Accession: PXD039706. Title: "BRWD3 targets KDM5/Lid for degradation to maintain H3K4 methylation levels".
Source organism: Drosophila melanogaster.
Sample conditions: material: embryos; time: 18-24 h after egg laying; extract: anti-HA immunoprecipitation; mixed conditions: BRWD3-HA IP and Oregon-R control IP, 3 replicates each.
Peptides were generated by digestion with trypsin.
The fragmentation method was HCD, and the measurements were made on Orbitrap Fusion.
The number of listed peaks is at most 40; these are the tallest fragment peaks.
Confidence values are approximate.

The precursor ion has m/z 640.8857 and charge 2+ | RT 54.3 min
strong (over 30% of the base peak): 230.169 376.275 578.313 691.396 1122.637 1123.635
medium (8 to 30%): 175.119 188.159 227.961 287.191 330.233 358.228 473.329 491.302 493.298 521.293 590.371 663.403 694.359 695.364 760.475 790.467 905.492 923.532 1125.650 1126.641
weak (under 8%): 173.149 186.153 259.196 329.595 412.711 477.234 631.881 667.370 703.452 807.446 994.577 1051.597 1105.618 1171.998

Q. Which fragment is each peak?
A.
- y1, 376.275
- y2, 491.302
- y3, 590.371
- y4, 703.452
- y5, 760.475
- y6, 923.532
- y7, 994.577
- b1, 287.191
- b2, 358.228
- b3, 521.293
- b4, 578.313
- b5, 691.396
- b6, 790.467
- b7, 905.492
- a1, 259.196
- a2, 330.233
- a3, 493.298
- a5, 663.403
- precursor-H2O^2, 631.881
- whole tag, 230.169

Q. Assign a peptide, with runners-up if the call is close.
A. {"(+229.16)-GAYGIVDK(+229.16)": 0.99}

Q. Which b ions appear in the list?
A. b1, b2, b3, b4, b5, b6 and b7.

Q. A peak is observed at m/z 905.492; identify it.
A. The m/z 905.492 peak is b7, meaning the first 7 residues (GAYGIVD), charge 1+.